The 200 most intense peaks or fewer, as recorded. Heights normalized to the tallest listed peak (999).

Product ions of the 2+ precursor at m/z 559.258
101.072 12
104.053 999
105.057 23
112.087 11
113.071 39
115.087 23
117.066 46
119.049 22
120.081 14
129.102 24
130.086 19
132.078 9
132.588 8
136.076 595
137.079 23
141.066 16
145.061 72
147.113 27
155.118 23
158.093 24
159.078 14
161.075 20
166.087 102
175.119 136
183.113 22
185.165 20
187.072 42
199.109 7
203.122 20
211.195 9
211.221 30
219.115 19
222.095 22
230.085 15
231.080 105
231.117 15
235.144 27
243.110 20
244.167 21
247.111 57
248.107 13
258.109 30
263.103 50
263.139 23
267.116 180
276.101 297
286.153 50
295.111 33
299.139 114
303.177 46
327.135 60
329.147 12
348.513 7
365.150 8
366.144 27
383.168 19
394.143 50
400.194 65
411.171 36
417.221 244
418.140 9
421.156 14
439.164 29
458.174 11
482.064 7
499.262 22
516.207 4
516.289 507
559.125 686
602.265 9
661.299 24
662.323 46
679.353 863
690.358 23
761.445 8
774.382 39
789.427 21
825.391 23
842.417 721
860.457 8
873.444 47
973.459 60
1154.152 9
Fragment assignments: 175.119 [y1 +R]; 303.177 [y2 +Q]; 417.221 [y3 +N]; 516.289 [y4 +V]; 679.353 [y5 +Y]; 842.417 [y6 +Y]; 973.459 [y7 +M]; 145.061 [b2 +SG]; 276.101 [b3 +M]; 439.164 [b4 +Y]; 158.093 [y1-NH3]; 286.153 [y2-NH3]; 400.194 [y3-NH3]; 499.262 [y4-NH3]; 662.323 [y5-NH3]; 825.391 [y6-NH3]; 421.156 [b4-H2O]; 117.066 [a2]; 248.107 [a3]; 411.171 [a4]; 235.144 [internal-YV-CO]; 243.110 [internal-NQ]; 263.139 [internal-YV]; 267.116 [internal-MY-CO]; 295.111 [internal-MY]; 299.139 [internal-YY-CO]; 327.135 [internal-YY]; 458.174 [internal-MYY]; 101.072 [imm. Q]; 104.053 [imm. M]; 112.087 [imm. R-NH3]; 136.076 [imm. Y]; 105.057 [imm. M isotope]; 137.079 [imm. Y isotope]
Potential peptides:
1. SGMYYVNQR: 0.99
Formula: C48H72N14O15S
Intensity explained: 75%
Bonds covered: 7 of 8
Protein: Small ribosomal subunit protein uS2 (rpsB, P21464)
Location: 87-95
Species: Bacillus subtilis

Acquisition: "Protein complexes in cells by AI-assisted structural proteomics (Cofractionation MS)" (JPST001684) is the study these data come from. Organism: Bacillus subtilis subsp. subtilis str. 168. Recorded for this sample: strain: 168. Protein digestion was performed with trypsin. Source instrument: Q Exactive.